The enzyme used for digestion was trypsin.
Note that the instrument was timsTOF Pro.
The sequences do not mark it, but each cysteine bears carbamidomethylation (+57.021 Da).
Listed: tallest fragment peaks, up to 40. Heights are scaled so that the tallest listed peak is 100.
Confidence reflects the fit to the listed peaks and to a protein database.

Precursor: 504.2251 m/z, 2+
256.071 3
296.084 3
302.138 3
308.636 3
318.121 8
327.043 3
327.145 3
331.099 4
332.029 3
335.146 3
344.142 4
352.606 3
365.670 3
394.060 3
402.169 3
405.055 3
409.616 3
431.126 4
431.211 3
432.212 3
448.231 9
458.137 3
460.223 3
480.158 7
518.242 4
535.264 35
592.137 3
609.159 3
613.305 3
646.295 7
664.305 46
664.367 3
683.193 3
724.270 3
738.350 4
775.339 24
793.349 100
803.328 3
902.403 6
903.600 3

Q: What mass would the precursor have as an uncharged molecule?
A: Mass (neutral) 1006.436 Da, computed as (m/z − 1.00728) × 2.

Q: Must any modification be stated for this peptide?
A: No, there is none to report.

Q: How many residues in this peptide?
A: 8 residues in total.

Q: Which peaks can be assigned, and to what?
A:
m/z 335.146: y2
m/z 448.231: y3
m/z 535.264: y4
m/z 664.305: y5
m/z 793.349: y6
m/z 344.142: b3
m/z 318.121: y2-17
m/z 431.211: y3-17
m/z 518.242: y4-17
m/z 646.295: y5-18
m/z 775.339: y6-18

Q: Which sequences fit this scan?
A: DVEESICR
Probability correct: 0.99

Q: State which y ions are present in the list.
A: y2, y3, y4, y5 and y6.

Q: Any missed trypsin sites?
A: Zero.

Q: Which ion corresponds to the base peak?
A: m/z 793.349 = y6; the last 6 residues (EESICR), charge 1+.